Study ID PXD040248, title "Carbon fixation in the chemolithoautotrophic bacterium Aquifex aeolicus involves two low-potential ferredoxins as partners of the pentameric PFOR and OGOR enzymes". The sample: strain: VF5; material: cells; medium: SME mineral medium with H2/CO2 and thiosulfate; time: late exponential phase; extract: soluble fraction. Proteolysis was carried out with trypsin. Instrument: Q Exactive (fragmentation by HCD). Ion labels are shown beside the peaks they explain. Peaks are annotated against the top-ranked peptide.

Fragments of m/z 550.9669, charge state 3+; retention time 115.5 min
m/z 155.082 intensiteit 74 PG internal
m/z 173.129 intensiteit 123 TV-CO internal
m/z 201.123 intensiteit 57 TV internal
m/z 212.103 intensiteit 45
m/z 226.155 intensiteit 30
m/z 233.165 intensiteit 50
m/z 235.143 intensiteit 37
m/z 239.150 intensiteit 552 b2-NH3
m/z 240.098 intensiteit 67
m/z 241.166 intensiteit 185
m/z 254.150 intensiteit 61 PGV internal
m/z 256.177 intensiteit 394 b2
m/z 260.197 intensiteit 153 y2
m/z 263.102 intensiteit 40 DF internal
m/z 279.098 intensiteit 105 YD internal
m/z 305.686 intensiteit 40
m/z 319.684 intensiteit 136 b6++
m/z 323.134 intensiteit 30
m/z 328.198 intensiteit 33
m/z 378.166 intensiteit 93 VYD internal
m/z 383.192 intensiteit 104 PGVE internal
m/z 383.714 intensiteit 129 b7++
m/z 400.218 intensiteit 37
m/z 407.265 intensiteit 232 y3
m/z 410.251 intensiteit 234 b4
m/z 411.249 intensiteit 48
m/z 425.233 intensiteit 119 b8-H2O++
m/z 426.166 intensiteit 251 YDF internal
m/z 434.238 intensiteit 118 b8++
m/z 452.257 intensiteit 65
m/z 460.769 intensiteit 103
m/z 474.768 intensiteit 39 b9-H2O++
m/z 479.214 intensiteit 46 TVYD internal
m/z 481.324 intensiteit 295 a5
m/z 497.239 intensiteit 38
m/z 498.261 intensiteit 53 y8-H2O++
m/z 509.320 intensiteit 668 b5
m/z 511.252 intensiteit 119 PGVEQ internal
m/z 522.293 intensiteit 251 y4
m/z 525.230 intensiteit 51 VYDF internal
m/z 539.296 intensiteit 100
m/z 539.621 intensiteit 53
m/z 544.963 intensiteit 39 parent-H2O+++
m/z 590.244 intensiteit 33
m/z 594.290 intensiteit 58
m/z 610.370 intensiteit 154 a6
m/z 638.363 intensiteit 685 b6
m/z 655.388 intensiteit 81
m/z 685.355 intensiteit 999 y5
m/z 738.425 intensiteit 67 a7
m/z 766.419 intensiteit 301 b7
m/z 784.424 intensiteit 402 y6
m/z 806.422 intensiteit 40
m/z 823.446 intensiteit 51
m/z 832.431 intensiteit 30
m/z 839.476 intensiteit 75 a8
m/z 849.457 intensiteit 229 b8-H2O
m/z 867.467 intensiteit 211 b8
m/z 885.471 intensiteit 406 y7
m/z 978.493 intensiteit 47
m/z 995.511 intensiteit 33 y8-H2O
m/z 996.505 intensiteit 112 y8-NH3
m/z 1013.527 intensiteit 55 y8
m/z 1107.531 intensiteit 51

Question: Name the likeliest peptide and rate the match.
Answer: VRPGVEQTVYDFIK - 99%